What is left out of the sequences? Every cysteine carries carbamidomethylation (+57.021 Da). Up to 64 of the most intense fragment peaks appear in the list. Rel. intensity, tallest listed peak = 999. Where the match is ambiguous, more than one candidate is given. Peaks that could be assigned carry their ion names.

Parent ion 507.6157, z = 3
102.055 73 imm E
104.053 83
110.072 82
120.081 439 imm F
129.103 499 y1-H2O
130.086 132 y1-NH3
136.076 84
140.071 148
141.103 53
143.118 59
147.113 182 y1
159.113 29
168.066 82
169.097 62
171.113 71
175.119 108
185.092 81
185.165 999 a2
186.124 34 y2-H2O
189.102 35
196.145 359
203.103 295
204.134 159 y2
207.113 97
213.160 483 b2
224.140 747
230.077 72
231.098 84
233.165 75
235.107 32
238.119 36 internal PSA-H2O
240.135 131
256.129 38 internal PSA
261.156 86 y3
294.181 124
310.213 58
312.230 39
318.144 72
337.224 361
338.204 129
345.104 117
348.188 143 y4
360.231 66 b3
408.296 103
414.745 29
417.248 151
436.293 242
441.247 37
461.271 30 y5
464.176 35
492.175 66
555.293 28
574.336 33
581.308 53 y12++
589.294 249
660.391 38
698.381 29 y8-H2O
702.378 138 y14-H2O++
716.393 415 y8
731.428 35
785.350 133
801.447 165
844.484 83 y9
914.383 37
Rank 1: VLFSTEKPSALSGGK (confidence 0.99)
PTMs: none; Explained intensity: 44%; Cleavages seen: 9 of 14; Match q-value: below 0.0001; Source protein: Thioredoxin (NCU02520, Q7SHU3); Residues: 163-177; Observed mass: 1519.825 Da

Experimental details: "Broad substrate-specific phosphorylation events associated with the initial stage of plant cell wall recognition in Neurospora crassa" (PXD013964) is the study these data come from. Organism of origin: Neurospora crassa. Experimental condition: strain: FGSC 2489; genotype: wild type; medium: Vogel's salts, pre-grown on 2% sucrose; treatment: D-galacturonic acid + L-rhamnose; dose: 1 mM each; time: 2 minute. The digest was prepared with trypsin. Acquired on Q Exactive.